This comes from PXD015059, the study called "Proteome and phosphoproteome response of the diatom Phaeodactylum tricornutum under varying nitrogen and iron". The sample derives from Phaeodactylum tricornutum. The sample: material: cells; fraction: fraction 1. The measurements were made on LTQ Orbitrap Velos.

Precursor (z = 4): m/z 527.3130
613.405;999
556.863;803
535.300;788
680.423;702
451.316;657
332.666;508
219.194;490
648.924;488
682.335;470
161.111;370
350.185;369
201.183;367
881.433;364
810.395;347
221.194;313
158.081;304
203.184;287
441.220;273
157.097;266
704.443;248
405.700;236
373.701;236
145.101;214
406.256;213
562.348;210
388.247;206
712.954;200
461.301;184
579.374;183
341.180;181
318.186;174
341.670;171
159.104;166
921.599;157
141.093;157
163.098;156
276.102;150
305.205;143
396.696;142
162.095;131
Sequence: (itraq8)-TEM(ox)QALK(itraq8)TQK(itraq8)
Confidence: 0.99
Other contenders: none in contention
Error: -2.5 ppm
Cleavages seen: 9 of 9
Order not fixed by the main ion series: none
Identified fragments:
ion	m/z
y1	451.316
y2	579.374
y3	680.423
y4^2	556.863
y5^2	613.405
y6^2	648.924
y7^2	712.954
b1	406.256
b2	535.300
b3	682.335
b4	810.395
b5	881.433
y2-NH3	562.348
y7-NH3^2	704.443
internal M(ox)Q	276.102